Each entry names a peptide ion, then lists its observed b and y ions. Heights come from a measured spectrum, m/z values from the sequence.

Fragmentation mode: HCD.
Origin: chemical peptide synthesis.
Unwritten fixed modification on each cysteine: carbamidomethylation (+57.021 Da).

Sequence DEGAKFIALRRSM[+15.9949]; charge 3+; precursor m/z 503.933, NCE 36
{166.053, 52} [y1]
{245.077, 336} [b2]
{253.085, 15} [y2]
{283.147, 18} [y4++]
{302.098, 202} [b3]
{373.135, 29} [b4]
{375.208, 28} [y6++]
{409.186, 12} [y3]
{431.750, 98} [y7++]
{505.284, 422} [y8++]
{569.332, 369} [y9++]
{604.850, 157} [y10++]
{629.357, 19} [b11++]
{633.361, 999} [y11++]
{648.299, 18} [b6]
{697.882, 50} [y12++]
{761.383, 9} [b7]

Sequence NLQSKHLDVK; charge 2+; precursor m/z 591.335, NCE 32
{147.113, 625} [y1]
{228.134, 231} [b2]
{246.181, 999} [y2]
{356.193, 158} [b3]
{361.208, 96} [y3]
{468.749, 218} [b8++]
{474.292, 98} [y4]
{477.772, 148} [y8++]
{534.314, 102} [y9++]
{611.351, 221} [y5]
{821.463, 104} [b7]
{826.478, 392} [y7]
{936.490, 569} [b8]
{954.537, 305} [y8]
{1035.558, 148} [b9]

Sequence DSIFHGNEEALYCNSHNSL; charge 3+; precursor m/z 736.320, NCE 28
{110.071, 191} [immonium H]
{132.102, 216} [y1]
{219.134, 120} [y2]
{316.150, 47} [b3]
{416.174, 128} [y7++]
{450.696, 47} [b8++]
{470.236, 130} [y4]
{497.706, 343} [y8++]
{515.217, 316} [b9++]
{550.736, 300} [b10++]
{557.268, 253} [y5]
{600.278, 80} [b5]
{671.311, 293} [y6]
{771.342, 114} [b7]
{831.341, 677} [y7]
{900.385, 151} [b8]
{994.405, 681} [y8]
{994.913, 88} [b17++]
{1029.427, 368} [b9]
{1038.429, 76} [b18++]
{1100.464, 999} [b10]
{1107.489, 176} [y9]
{1213.548, 469} [b11]

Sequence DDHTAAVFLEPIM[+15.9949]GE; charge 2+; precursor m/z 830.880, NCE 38
{148.060, 63} [y1]
{205.082, 82} [y2]
{352.117, 783} [y3]
{355.659, 5} [b7++]
{368.120, 323} [b3]
{429.193, 36} [b8++]
{465.201, 77} [y4]
{469.168, 367} [b4]
{485.735, 25} [b9++]
{540.205, 496} [b5]
{550.256, 8} [b10++]
{562.254, 397} [y5]
{611.242, 999} [b6]
{691.297, 10} [y6]
{710.310, 598} [b7]
{857.379, 324} [b8]
{970.463, 99} [b9]
{1099.505, 119} [b10]
{1196.558, 4} [b11]

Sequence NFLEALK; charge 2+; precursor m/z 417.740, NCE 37
{147.113, 999} [y1]
{260.197, 619} [y2]
{262.119, 93} [b2]
{331.234, 578} [y3]
{375.203, 39} [b3]
{460.277, 823} [y4]
{573.361, 443} [y5]
{720.429, 36} [y6]

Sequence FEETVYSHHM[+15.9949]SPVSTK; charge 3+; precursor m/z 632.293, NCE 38
{147.113, 421} [y1]
{248.160, 380} [y2]
{277.118, 999} [b2]
{335.193, 733} [y3]
{406.161, 91} [b3]
{434.261, 45} [y4]
{451.724, 101} [y8++]
{497.219, 94} [b8++]
{507.209, 49} [b4]
{520.253, 150} [y9++]
{531.314, 336} [y5]
{563.769, 86} [y10++]
{618.346, 272} [y6]
{645.301, 264} [y11++]
{694.835, 93} [y12++]
{745.359, 84} [y13++]
{765.381, 136} [y7]
{809.880, 87} [y14++]
{874.401, 44} [y15++]
{902.440, 219} [y8]
{1039.499, 68} [y9]
{1126.531, 109} [y10]
{1289.594, 81} [y11]
{1388.663, 22} [y12]

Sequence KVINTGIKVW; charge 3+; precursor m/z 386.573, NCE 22
{205.097, 461} [y1]
{228.171, 131} [b2]
{273.176, 118} [y4++]
{278.676, 91} [b5++]
{301.687, 79} [y5++]
{304.166, 226} [y2]
{307.187, 60} [b6++]
{341.255, 381} [b3]
{352.211, 140} [y6++]
{432.261, 999} [y3]
{455.298, 462} [b4]
{477.311, 177} [b9++]
{545.345, 981} [y4]
{556.345, 82} [b5]
{602.366, 793} [y5]
{613.367, 169} [b6]
{703.414, 70} [y6]
{726.451, 117} [b7]
{854.546, 38} [b8]

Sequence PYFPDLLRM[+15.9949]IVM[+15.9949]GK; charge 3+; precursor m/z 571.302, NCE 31
{147.113, 36} [y1]
{204.134, 97} [y2]
{261.123, 801} [b2]
{351.170, 103} [y3]
{408.192, 176} [b3]
{450.238, 43} [y4]
{490.275, 8} [y8++]
{501.774, 9} [b8++]
{546.817, 153} [y9++]
{563.322, 10} [y5]
{575.292, 10} [b9++]
{604.331, 35} [y10++]
{620.271, 30} [b5]
{631.834, 18} [b10++]
{652.857, 999} [y11++]
{681.368, 13} [b11++]
{710.358, 14} [y6]
{726.391, 969} [y12++]
{733.356, 11} [b6]
{807.923, 445} [y13++]
{866.459, 9} [y7]
{1002.541, 21} [b8]
{1207.654, 10} [y10]
{1304.707, 37} [y11]

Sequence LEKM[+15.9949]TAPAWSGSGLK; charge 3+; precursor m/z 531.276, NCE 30
{147.113, 139} [y1]
{243.134, 107} [b2]
{260.197, 22} [y2]
{310.160, 47} [b5++]
{345.678, 49} [b6++]
{394.205, 93} [b7++]
{404.250, 53} [y4]
{451.740, 540} [y9++]
{461.272, 285} [y5]
{548.304, 853} [y6]
{619.312, 56} [b5]
{675.348, 50} [y13++]
{690.349, 260} [b6]
{734.383, 645} [y7]
{805.420, 399} [y8]
{858.439, 160} [b8]
{902.473, 999} [y9]